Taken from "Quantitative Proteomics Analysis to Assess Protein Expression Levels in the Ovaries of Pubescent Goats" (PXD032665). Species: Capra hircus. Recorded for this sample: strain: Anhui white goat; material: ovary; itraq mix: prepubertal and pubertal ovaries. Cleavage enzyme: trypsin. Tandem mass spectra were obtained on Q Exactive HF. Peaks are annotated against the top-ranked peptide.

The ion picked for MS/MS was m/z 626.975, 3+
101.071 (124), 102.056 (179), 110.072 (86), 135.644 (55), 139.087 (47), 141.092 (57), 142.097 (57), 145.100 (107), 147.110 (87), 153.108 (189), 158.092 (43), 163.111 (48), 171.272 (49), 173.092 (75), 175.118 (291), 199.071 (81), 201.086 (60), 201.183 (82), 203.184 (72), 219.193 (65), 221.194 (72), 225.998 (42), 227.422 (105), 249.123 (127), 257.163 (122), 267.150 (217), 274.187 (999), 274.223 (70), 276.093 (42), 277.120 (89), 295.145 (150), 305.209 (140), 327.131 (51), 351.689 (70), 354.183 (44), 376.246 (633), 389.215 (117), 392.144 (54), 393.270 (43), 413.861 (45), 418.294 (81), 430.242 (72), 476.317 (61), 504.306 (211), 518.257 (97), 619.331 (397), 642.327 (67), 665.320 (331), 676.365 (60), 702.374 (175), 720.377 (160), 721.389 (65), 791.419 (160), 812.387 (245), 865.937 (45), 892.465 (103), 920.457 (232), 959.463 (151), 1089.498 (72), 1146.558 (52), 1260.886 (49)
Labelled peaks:
274.187 y2
376.246 b1
619.331 b3
665.320 y5
175.118 y1
812.387 y6
920.457 b6
504.306 b2
102.056 Imm-E
702.374 b4-H2O
720.377 b4
791.419 b5
959.463 y7
295.145 int(FF)
305.209 cleaved tag
101.071 Imm-Q
257.163 y2-NH3
389.215 y3
892.465 a6
518.257 y4
173.092 int(TA)
476.317 a2
201.086 int(AE)
392.144 int(FED)
158.092 y1-NH3
Putative peptide: [iTRAQ8plex]-AQDTAEFFFEDVR, 99%
Modifications: an iTRAQ 8-plex tag on the N-terminus; Molecular formula: C78[13C]7H123N20[15N]O27; Calculated monoisotopic mass: 1877.9102 Da; Matched intensity: 67%; Cleavages seen: 12 of 12; Measured neutral mass: 1877.903 Da